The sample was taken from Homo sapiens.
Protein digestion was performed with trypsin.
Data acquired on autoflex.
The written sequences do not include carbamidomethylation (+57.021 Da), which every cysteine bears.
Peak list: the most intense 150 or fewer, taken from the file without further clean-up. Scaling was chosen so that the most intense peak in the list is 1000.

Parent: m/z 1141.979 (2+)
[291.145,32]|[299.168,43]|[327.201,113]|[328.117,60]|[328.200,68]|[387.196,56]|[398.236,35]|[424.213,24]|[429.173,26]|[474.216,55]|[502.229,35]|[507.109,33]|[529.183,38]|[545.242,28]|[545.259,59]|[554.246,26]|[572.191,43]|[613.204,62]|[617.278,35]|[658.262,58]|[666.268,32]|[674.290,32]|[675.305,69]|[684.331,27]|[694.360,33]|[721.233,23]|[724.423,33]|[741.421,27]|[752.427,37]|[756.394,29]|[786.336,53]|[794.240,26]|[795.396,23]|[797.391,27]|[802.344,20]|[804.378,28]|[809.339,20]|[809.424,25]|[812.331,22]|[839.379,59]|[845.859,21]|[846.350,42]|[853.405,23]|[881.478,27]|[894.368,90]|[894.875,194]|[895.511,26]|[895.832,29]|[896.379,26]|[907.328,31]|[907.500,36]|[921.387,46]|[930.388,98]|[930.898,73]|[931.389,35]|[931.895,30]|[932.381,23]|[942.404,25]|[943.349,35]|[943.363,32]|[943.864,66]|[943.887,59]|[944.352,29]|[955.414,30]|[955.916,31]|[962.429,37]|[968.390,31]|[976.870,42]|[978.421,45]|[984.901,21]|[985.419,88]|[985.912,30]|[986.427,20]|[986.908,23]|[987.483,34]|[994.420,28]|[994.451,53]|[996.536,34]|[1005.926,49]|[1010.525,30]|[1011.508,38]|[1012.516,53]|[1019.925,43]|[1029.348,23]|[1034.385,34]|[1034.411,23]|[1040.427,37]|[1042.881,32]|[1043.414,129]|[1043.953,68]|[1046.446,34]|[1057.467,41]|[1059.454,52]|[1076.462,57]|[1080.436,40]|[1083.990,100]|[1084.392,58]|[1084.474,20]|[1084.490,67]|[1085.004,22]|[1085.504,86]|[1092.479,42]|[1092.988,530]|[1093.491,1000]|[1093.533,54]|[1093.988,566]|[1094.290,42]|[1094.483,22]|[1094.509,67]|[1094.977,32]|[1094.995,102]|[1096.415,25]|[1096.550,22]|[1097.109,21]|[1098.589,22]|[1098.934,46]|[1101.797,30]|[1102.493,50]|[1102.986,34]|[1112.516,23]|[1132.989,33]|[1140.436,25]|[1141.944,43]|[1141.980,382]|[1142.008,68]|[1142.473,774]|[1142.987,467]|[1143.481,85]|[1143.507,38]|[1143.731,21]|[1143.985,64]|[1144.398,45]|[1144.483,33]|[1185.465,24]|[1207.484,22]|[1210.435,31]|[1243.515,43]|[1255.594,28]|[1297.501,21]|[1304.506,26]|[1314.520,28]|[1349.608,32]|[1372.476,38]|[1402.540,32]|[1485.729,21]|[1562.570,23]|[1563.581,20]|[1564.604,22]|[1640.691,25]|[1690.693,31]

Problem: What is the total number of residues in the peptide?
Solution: It contains 19 residues.

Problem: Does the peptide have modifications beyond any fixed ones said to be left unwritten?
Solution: Yes. Present: phosphorylation on S16.

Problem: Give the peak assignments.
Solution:
* 299.168 = int VQA
* 327.201 = b3+
* 398.236 = b4+
* 474.216 = y4-H3PO4+
* 545.259 = y5-H3PO4+
* 572.191 = y4+
* 674.290 = y6-H3PO4+
* 752.427 = b7+
* 802.344 = y7-H3PO4+
* 845.859 = y14-H3PO4++
* 881.478 = b8+
* 894.368 = y15-H3PO4++
* 943.363 = y15++
* 943.864 = y15++ isotope
* 955.414 = b17-H3PO4++
* 955.916 = b17-H3PO4++ isotope
* 1010.525 = b9+
* 1019.925 = b18-H3PO4++
* 1034.385 = y17-NH3++
* 1046.446 = y9-H3PO4+
* 1092.988 = parent-H3PO4++
* 1093.491 = parent-H3PO4++ isotope
* 1093.988 = parent-H3PO4++ 2nd isotope
* 1094.483 = parent-H3PO4++ 3rd isotope
* 1132.989 = parent-H2O++
* 1141.980 = parent++
* 1142.473 = parent++ isotope
* 1144.398 = y9+
* 1304.506 = y11-H3PO4+
* 1562.570 = y13-H3PO4+
* 1563.581 = y13-H3PO4+ isotope
* 1640.691 = b14+
* 1690.693 = y14-H3PO4+

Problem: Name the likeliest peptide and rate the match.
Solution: VVQAPKEEEEDEQEAS[Phospho]EEK (prob. 0.99)